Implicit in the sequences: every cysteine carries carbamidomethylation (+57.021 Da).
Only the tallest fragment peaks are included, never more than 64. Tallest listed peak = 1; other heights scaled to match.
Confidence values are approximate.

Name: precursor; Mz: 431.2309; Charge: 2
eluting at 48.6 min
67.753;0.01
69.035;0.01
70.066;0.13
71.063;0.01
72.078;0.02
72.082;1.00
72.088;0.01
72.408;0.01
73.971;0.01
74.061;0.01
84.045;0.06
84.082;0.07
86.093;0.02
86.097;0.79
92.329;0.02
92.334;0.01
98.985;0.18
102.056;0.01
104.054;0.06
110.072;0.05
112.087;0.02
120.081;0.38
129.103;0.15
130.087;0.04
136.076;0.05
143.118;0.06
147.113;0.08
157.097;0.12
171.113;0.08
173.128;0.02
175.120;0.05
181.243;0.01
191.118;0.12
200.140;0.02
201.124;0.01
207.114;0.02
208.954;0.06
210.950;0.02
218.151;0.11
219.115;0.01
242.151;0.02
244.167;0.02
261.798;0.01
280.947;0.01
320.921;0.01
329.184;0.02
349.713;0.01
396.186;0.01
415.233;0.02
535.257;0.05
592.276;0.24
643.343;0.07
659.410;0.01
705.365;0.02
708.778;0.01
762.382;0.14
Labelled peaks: {"imm V": 72.082, "imm E-H2O": 84.045, "imm K-NH3": 84.082, "imm L/I": 86.097, "imm E": 102.056, "imm M": 104.054, "a2": 129.103, "y1-NH3": 130.087, "internal GL-CO": 143.118, "y1": 147.113, "b2": 157.097, "internal GL": 171.113, "y2-H2O": 200.140, "y2-NH3": 201.124, "y2": 218.151, "y3-H2O": 329.184, "y5": 535.257, "y6": 592.276, "y7": 705.365, "y8": 762.382}
Top hit: VGLGGMEAK [near certain]
Molecular formula: C36H64N10O12S
Calculated mass: 860.4426 Da
Bonds covered: 6 of 8
Taxon: Mus musculus
Measured neutral mass: 860.447 Da
Residues the ladder does not order: G5-E7

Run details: Material from Mus musculus was analysed. Enzyme: trypsin. Data were collected with HCD fragmentation on Q Exactive.